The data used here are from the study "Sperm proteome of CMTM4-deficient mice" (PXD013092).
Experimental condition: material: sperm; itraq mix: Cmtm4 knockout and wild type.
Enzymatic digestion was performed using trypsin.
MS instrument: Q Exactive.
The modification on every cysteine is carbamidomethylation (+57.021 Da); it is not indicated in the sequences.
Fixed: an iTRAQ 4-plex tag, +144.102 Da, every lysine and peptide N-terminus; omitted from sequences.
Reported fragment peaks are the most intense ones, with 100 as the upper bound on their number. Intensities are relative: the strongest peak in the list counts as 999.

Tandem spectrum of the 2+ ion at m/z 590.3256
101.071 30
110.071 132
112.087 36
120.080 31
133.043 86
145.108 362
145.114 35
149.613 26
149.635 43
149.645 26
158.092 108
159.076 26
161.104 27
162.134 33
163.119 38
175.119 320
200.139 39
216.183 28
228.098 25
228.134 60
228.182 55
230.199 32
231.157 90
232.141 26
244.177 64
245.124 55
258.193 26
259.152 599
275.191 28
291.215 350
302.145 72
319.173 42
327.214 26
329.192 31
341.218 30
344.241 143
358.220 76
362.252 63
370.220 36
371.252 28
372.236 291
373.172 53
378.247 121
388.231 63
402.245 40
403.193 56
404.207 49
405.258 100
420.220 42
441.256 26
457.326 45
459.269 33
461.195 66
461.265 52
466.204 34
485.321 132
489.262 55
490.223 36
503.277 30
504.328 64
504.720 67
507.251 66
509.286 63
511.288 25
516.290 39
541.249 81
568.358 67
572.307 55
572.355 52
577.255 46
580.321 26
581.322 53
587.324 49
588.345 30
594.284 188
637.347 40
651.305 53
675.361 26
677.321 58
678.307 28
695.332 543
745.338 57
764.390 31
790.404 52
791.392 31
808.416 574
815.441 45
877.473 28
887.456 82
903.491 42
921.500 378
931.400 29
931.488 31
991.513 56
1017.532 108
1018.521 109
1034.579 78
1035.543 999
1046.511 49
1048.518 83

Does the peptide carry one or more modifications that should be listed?
No, none to report.

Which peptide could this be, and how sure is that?
NILTSSTGSR
Posterior probability: 99%

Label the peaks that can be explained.
112.087 = imm. R-NH3; 145.108 = tag ion; 158.092 = y1-NH3; 159.076 = internal-TG; 175.119 = y1; 231.157 = a1; 245.124 = y2-NH3; 259.152 = b1; 302.145 = y3-NH3; 319.173 = y3; 344.241 = a2; 372.236 = b2; 403.193 = y4-NH3; 420.220 = y4; 457.326 = a3; 485.321 = b3; 490.223 = y5-NH3; 507.251 = y5; 568.358 = b4-H2O; 577.255 = y6-NH3; 581.322 = prec-H2O^2+; 594.284 = y6; 677.321 = y7-H2O; 678.307 = y7-NH3; 695.332 = y7; 790.404 = y8-H2O; 791.392 = y8-NH3; 808.416 = y8; 903.491 = y9-H2O; 921.500 = y9

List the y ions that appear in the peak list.
y1, y3, y4, y5, y6, y7, y8 and y9.

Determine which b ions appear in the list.
b1, b2 and b3.

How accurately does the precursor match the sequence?
m/z (calc) = 590.3261; error = -0.9 ppm.